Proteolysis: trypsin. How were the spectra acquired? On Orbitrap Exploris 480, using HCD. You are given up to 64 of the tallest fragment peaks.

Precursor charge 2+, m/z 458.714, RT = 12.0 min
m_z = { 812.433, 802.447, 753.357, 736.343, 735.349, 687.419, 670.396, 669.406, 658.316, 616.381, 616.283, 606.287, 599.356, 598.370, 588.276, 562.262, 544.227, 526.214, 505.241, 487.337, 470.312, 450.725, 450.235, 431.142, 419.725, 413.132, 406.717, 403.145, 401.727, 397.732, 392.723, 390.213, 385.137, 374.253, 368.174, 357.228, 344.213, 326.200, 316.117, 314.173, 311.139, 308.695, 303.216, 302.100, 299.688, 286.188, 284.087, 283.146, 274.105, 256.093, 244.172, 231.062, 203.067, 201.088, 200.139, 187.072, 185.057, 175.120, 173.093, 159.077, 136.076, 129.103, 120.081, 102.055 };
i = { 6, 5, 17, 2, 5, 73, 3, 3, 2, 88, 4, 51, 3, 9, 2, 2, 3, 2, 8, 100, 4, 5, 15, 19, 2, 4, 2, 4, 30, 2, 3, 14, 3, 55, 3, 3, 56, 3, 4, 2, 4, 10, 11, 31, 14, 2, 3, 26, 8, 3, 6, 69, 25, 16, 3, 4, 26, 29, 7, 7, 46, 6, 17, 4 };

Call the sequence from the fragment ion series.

The neutral mass calculated from the precursor m/z 458.714 and charge 2+ is 915.413 Da.

Here is the y series, read from the C-terminus and starting from water plus a proton (19.018):
y1 175.120: +156.102 = R
y3 390.213: +215.093 = perhaps N + T, or Q + S (order unknown)
y4 505.241: +115.028 = D
y5 606.287: +101.046 = T
y6 753.357: +147.070 = F
The gap from the last y ion to the whole peptide (MH+) is 163.06, which corresponds to Y

Putting the steps together: YFTD[215.093 Da]R. This is not a full sequence.

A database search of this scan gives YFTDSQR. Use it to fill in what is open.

SQ weighs 215.091, for the gap of 215.093.
The whole peptide comes to 915.409 Da, against 915.413 measured.

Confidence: 0.98
Peak annotations: 120.081 = imm(F), 136.076 = imm(Y), 175.120 = y1, 283.146 = a2, 311.139 = b2, 368.174 = y6-H2O++, 390.213 = y3, 505.241 = y4, 588.276 = y5-H2O, 606.287 = y5, 735.349 = y6-H2O, 753.357 = y6